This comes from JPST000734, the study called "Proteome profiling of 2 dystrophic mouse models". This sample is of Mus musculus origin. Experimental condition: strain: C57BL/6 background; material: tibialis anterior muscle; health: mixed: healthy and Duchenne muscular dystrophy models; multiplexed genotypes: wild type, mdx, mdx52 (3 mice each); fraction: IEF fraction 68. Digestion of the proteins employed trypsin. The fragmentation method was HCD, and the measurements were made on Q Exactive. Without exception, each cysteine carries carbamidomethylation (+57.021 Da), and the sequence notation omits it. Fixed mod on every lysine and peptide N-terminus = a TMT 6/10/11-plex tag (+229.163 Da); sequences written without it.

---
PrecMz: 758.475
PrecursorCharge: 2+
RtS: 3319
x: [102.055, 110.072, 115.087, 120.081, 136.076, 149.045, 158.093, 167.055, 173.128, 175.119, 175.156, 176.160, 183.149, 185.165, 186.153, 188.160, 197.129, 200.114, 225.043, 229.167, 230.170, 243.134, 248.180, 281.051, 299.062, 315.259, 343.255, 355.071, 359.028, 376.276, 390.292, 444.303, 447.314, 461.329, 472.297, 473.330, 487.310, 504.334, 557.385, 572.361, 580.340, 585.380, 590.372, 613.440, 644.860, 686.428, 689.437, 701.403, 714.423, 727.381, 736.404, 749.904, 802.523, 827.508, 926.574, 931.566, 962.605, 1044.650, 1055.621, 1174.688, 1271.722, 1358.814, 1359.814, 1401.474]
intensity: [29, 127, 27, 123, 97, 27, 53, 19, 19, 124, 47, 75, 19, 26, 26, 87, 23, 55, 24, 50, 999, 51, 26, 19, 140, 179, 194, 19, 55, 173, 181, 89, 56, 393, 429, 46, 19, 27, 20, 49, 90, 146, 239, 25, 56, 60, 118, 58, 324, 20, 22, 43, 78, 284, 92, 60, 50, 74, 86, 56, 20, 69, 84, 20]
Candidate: no reliable match
Precursor neutral mass: 1514.935 Da